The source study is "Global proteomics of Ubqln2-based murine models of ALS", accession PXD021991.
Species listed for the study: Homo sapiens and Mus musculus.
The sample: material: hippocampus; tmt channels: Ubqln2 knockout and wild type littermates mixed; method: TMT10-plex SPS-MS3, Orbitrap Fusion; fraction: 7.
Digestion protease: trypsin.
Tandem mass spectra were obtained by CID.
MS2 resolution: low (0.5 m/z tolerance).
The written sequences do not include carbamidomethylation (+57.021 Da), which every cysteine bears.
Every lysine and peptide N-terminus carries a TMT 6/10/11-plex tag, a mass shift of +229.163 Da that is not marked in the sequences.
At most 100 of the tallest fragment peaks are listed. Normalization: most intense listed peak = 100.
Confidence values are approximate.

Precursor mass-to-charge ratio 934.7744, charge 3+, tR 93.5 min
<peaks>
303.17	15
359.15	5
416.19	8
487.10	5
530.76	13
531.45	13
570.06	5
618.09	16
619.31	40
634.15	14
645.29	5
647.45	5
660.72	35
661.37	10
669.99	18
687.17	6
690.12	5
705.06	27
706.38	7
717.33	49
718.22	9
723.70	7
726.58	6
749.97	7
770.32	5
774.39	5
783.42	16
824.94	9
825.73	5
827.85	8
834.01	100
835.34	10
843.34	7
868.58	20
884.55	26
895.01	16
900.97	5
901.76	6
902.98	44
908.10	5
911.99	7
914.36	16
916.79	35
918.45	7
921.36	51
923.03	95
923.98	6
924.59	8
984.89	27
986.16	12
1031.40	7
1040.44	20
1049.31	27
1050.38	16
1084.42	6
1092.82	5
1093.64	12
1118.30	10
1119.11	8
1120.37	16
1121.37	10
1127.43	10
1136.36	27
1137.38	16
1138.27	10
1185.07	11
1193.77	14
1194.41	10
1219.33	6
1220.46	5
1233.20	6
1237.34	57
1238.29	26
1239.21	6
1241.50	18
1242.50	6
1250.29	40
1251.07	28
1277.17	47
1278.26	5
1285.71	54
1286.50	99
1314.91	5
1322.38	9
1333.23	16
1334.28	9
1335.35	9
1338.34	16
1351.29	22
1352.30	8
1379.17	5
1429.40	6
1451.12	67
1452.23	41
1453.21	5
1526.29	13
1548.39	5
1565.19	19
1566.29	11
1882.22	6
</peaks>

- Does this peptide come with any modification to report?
  No, nothing to report.

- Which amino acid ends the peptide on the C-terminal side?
  Arginine, written R.

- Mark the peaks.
  303.17 = y3, 416.19 = y4, 618.09 = y6, 705.06 = y7, 921.36 = y9, 1049.31 = y10, 619.31 = y12(2+), 1351.29 = y13, 359.15 = b1, 634.15 = b3, 895.01 = b5, 1338.34 = b9, 984.89 = b15(2+), 1092.82 = b17(2+), 1193.77 = b19(2+), 1250.29 = b20(2+), 1286.50 = b21(2+), 687.17 = y7-18, 1031.40 = y10-18, 1118.30 = y11-18, 723.70 = y14-18(2+), 1120.37 = b7-18, 824.94 = b12-18(2+), 1040.44 = b16-18(2+), 1127.43 = b18-18(2+), 1185.07 = b19-18(2+), 1241.50 = b20-18(2+), 1277.17 = b21-18(2+), 783.42 = y15(2+) or b11(2+), 834.01 = y8 or b12(2+), 1136.36 = y11 or b18(2+), 1237.34 = y12 or b8, 1050.38 = y10 iso1, 1119.11 = y11-18 iso1, 1121.37 = b7-18 iso1, 1352.30 = y13 iso1

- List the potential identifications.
  EFQTCDQVTLNTSQSESSDLAGR, 99%